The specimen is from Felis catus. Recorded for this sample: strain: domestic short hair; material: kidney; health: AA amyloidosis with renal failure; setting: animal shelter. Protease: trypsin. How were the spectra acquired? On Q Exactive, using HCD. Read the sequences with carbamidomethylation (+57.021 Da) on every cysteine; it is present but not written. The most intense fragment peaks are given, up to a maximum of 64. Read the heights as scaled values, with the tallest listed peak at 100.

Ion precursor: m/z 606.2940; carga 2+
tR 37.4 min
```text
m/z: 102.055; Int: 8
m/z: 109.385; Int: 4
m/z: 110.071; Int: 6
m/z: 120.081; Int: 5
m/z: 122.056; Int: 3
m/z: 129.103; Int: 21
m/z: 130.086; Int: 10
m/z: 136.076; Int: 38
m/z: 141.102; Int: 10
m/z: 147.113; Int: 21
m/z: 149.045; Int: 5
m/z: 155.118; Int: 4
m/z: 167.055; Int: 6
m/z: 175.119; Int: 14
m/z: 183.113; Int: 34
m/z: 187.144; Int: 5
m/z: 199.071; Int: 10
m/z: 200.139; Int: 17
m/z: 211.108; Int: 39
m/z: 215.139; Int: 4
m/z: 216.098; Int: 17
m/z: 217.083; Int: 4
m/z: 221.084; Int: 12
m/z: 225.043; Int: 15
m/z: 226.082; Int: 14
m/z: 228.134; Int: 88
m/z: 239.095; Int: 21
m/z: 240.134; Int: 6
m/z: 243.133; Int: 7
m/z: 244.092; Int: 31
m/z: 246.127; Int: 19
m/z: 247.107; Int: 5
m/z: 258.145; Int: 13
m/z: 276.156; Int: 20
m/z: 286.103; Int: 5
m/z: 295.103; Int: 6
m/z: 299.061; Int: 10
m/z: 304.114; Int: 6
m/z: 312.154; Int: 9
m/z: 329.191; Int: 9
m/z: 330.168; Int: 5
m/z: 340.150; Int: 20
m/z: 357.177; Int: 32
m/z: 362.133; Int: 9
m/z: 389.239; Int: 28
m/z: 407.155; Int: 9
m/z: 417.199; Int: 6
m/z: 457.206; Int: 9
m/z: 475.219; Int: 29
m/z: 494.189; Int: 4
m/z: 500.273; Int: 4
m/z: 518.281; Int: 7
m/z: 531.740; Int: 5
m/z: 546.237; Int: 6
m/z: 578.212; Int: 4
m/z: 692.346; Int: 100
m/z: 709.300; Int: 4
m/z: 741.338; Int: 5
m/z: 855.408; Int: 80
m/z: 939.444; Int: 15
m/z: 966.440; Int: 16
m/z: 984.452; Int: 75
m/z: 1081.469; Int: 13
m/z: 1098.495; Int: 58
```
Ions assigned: 147.11: y1 +K, 276.16: y2 +E, 389.24: y3 +L, 518.28: y4 +E, 692.35: y6 +SS, 855.41: y7 +Y, 984.45: y8 +E, 1098.50: y9 +N, 228.13: b2 +IN, 357.18: b3 +E, 129.10: y1-H2O, 130.09: y1-NH3, 258.15: y2-H2O, 500.27: y4-H2O, 966.44: y8-H2O, 1081.47: y9-NH3, 211.11: b2-NH3, 340.15: b3-NH3, 200.14: a2, 199.07: internal-SE-H2O, 215.14: internal-EL-CO, 216.10: internal-NE-CO, 217.08: internal-SE, 226.08: internal-NE-H2O, 243.13: internal-EL, 244.09: internal-NE, 286.10: internal-SSE-H2O, 304.11: internal-SSE, 312.15: internal-SEL-H2O, 330.17: internal-SEL, 407.16: internal-NEY, 417.20: internal-SSEL, 494.19: internal-NEYS, 102.06: immonium E, 136.08: immonium Y
Ranked matches: {"INEYSSELEK": 0.99}
Chemical formula: C52H82N12O21; Error: +1.4 ppm; Cleavages seen: 8 of 9; Organism: Felis catus; Observed mass: 1210.573 Da; Peptide ends: one end was not made by the enzyme; Residues whose order the peaks leave open: none